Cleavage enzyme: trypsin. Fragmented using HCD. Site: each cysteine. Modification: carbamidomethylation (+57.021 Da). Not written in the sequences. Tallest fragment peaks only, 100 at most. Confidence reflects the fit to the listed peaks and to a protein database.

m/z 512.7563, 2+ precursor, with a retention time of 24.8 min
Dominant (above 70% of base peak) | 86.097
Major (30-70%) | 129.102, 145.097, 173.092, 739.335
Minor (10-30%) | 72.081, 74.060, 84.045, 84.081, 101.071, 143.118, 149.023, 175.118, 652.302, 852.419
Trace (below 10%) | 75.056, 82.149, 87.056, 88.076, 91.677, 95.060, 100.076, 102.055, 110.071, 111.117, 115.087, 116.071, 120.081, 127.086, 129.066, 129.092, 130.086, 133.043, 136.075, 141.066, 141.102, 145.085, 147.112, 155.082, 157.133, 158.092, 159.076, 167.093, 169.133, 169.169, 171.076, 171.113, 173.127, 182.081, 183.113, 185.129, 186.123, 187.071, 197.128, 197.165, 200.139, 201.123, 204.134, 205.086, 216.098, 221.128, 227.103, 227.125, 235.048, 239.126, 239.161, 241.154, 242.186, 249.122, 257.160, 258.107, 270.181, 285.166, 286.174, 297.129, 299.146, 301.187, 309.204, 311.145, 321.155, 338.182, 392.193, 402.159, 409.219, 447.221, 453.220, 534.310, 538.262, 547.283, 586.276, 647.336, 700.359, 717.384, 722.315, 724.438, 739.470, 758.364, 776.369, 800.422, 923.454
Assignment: TAISNEAYR [99%]
Calculated monoisotopic mass: 1023.4985 Da
Precursor error: -0.5 ppm
Intensity explained: 55%
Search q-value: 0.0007
Observed mass: 1023.498 Da
Specificity: one end was not made by the enzyme
Order taken from the database: none
Explained peaks: 74.060 (a1), 84.045 (immonium E-H2O), 86.097 (immonium L/I), 87.056 (immonium N), 102.055 (immonium E), 136.075 (immonium Y), 145.097 (a2), 155.082 (b2-H2O), 157.133 (internal AI-CO), 158.092 (y1-NH3), 173.092 (b2), 173.127 (internal IS-CO), 175.118 (y1), 183.113 (internal IS-H2O), 185.129 (internal AI), 201.123 (internal IS), 286.174 (b3), 321.155 (y2-NH3), 338.182 (y2), 392.193 (y3-NH3), 402.159 (internal SNEA), 409.219 (y3), 538.262 (y4), 652.302 (y5), 722.315 (y6-NH3), 739.335 (y6), 852.419 (y7), 923.454 (y8)